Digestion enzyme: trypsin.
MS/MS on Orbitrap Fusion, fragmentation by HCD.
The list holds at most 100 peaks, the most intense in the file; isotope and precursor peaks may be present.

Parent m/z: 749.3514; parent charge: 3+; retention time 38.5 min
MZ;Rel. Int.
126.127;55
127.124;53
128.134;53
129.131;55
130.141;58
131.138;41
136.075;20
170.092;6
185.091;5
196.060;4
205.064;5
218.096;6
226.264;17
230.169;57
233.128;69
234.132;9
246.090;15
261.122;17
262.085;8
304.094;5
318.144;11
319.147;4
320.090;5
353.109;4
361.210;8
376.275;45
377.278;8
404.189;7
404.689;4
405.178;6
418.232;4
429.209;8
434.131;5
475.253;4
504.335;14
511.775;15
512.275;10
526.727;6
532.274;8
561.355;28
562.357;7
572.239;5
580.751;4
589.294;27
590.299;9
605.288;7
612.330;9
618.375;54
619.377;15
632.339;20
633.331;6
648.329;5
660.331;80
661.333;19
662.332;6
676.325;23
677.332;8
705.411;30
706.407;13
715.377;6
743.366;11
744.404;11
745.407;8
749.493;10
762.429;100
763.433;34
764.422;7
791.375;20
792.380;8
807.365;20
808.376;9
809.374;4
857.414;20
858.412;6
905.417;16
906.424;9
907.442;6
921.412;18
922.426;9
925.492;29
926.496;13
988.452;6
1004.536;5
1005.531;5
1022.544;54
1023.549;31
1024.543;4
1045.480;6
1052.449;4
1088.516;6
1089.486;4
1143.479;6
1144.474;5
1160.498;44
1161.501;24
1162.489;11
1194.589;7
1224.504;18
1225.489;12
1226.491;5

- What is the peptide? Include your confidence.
  [TMT6plex]-MGGGGAM[Oxidation]NMGDPYGSGGQK[TMT6plex]
Assignment confidence: fairly high
Lower-ranked matches: [TMT6plex]-MGGGGAMNM[Oxidation]GDPYGSGGQK[TMT6plex] (very low)

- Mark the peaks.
  376.28 → y1 +K[TMT6plex]
504.34 → y2 +Q
561.36 → y3 +G
618.38 → y4 +G
705.41 → y5 +S
762.43 → y6 +G
925.49 → y7 +Y
1022.54 → y8 +P
511.78 → y8^2
1194.59 → y10 +GD
361.21 → b1 +[TMT6plex]-M
418.23 → b2 +G
475.25 → b3 +G
532.27 → b4 +G
589.29 → b5 +G
660.33 → b6 +A
807.37 → b7 +M[Oxidation]
921.41 → b8 +N
1052.45 → b9 +M
1224.50 → b11 +GD
1004.54 → y8-H2O
743.37 → b7-CH4SO
857.41 → b8-CH4SO
988.45 → b9-CH4SO
1045.48 → b10-CH4SO
1160.50 → b11-CH4SO
632.34 → a6
218.10 → NM-CO internal
233.13 → PY-CO internal
246.09 → NM internal
261.12 → PY internal
262.09 → M[Oxidation]N internal
304.09 → MGD internal
318.14 → PYG internal
405.18 → PYGS internal
136.08 → Imm-Y
230.17 → intact tag
126.13 → reporter ion
127.12 → reporter ion
128.13 → reporter ion
129.13 → reporter ion
130.14 → reporter ion
131.14 → reporter ion
234.13 → PY-CO internal iso1
319.15 → PYG internal iso1
377.28 → y1 iso1
512.28 → y8^2 iso1
562.36 → y3 iso1
590.30 → b5 iso1
619.38 → y4 iso1
661.33 → b6 iso1
662.33 → b6 iso2
763.43 → y6 iso1
858.41 → b8-CH4SO iso1
926.50 → y7 iso1
1005.53 → y8-H2O iso1
1023.55 → y8 iso1
1024.54 → y8 iso2
1161.50 → b11-CH4SO iso1